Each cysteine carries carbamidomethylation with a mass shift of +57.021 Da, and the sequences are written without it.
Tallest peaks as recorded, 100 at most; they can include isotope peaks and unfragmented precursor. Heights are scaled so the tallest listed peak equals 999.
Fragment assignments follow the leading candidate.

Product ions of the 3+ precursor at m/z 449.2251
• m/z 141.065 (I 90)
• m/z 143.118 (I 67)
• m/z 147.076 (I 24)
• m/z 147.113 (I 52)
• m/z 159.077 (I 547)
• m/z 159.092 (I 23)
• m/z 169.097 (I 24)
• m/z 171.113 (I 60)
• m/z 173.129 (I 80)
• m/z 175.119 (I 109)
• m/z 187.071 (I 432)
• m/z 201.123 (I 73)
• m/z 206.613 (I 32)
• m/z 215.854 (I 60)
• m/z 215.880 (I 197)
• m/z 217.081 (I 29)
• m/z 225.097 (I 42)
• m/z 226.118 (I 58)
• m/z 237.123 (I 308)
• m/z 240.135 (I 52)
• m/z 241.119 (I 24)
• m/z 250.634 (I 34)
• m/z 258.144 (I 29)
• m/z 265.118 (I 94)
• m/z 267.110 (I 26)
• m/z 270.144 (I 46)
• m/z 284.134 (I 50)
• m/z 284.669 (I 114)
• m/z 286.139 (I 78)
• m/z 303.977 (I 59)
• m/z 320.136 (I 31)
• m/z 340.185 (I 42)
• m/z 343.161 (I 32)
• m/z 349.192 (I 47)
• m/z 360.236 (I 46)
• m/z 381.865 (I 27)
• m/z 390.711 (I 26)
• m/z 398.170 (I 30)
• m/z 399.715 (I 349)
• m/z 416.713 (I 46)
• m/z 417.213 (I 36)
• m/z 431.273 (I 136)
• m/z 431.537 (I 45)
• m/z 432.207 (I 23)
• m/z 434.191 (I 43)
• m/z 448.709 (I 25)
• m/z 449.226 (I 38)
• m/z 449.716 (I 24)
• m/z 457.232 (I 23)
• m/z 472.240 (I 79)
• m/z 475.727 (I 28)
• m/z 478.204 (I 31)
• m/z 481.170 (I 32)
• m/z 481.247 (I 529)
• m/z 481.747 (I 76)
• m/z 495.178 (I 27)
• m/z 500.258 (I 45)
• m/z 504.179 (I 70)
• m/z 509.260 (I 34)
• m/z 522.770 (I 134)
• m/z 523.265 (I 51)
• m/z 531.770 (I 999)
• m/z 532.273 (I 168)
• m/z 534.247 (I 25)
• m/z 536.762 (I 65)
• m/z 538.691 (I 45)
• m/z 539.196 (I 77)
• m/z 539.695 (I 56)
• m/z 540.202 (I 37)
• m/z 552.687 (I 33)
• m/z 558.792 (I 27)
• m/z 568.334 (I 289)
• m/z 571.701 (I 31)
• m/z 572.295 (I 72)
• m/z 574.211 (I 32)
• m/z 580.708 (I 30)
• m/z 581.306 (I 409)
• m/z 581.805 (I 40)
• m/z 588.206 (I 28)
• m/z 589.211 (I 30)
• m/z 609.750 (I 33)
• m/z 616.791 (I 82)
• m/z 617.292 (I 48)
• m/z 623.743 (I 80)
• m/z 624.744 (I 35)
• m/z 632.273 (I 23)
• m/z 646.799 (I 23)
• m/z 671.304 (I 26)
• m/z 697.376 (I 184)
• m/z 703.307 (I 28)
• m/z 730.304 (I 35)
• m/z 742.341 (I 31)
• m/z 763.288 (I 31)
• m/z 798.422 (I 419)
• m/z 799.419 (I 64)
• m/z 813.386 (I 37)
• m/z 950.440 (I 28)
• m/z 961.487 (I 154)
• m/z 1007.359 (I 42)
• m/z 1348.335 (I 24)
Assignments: [(147.076, "y2"), (284.134, "y3"), (671.304, "y7"), (742.341, "y8"), (813.386, "y9"), (950.440, "y10"), (475.727, "y10++"), (616.791, "y13++"), (171.113, "b2"), (961.487, "b10"), (481.247, "b10++"), (531.770, "b11++"), (258.144, "b5-H2O++"), (472.240, "b10-H2O++"), (522.770, "b11-H2O++"), (523.265, "b11-NH3++"), (143.118, "a2"), (449.226, "precursor+++"), (481.747, "b10++ isotope"), (532.273, "b11++ isotope"), (617.292, "y13++ isotope")]
Rank 1: IGPQHAATNATHAG [almost certain]
Mods: none
Formula: C56H88N20O19
Calculated monoisotopic mass: 1344.6535 Da
Share of listed intensity explained: 30%
Bonds covered: 9 of 13
Observed mass: 1344.653 Da
Cleavage: one end was not made by the enzyme
Residues whose order the peaks leave open: P3-Q4, T8-A10, A13-G14

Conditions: This sample is of Bos taurus origin. Recorded for this sample: material: testes parenchyma. The digestion used trypsin. The fragmentation method was HCD, and the measurements were made on Q Exactive.